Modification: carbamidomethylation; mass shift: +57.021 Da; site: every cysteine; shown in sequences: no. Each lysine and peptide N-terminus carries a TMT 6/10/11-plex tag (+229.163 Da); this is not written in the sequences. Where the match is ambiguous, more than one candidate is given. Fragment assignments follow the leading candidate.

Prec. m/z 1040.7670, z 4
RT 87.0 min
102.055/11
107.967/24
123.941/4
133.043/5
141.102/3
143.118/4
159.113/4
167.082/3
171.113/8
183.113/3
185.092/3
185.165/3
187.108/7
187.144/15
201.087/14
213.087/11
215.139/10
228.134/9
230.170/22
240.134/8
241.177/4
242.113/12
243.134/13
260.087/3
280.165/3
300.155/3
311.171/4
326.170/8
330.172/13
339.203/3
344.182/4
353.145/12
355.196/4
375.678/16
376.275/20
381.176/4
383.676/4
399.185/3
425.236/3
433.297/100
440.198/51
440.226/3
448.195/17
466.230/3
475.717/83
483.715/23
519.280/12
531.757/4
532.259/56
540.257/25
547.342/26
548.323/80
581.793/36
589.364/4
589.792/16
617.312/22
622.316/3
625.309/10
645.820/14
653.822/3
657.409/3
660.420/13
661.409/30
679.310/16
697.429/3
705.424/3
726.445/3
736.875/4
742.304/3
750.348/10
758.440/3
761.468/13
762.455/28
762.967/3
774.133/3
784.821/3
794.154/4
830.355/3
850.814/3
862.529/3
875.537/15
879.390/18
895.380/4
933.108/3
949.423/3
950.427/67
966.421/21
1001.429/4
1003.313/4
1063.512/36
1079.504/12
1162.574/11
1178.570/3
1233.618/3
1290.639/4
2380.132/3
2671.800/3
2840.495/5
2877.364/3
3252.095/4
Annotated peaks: y1+ +K (376.275), y2+ +G (433.297), y3+ +N[Deamidated] (548.323), y4+ +I (661.409), y5+ +T (762.455), y6+ +L (875.537), b3+ +SAM (519.280), b4+ +C (679.310), b5+ +A (750.348), b6+ +E (879.390), b7+ +A (950.427), b8+ +I (1063.512), b9+ +V (1162.574), b10+ +A (1233.618), b11+ +G (1290.639), internal VAG (228.134), internal SGD (260.087), internal LEG (300.155), internal ETL-H2O (326.170), internal ETL (344.182), imm E (102.055), imm C(cam) (133.043), tag ion (230.170)
Peptide candidates:
* SAMCAEAIVAGLSVETLEGTTLEVGCSGDM[Oxidation]LTIN[Deamidated]GK	0.90
Modifications: oxidation on M30 and deamidation on N34; Molecular formula: C168[13C]8H297N41[15N]2O63S4; Monoisotopic mass: 4159.0450 Da; Mass error: -1.5 ppm; Bond coverage: 15 of 35; From protein: Transforming growth factor-beta-induced protein ig-h3 (TGFBI, Q15582); Location: 314-349; Organism: Homo sapiens; Neutral mass: 4159.039 Da; Stretches of unproven order: S1-M3, L12-M30

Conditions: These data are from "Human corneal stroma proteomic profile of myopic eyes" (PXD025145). The sample originates from Homo sapiens. Conditions of this sample: run type: fraction series; material: corneal stroma tissue (surgical lenticule); clinical group: myopia; tmt channels: low myopia (3 pools) and high myopia (3 pools); fraction: fraction 11. Proteins were digested with trypsin. Tandem mass spectra were obtained on Q Exactive by means of HCD fragmentation.